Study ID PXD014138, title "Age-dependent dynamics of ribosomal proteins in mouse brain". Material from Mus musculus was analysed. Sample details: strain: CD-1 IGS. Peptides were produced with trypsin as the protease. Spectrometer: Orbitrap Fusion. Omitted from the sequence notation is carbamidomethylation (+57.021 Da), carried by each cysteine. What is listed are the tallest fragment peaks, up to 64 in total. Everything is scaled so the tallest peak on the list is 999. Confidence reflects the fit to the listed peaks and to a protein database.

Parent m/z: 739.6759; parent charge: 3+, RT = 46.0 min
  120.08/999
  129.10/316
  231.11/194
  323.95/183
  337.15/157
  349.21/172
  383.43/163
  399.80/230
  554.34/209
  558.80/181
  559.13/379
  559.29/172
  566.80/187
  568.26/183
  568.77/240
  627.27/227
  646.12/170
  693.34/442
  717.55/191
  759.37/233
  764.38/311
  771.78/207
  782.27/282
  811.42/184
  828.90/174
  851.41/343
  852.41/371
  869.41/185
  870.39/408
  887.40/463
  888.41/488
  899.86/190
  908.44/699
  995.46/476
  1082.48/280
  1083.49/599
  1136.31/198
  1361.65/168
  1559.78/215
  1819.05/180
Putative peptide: no peptide assigned
Measured neutral mass: 2216.006 Da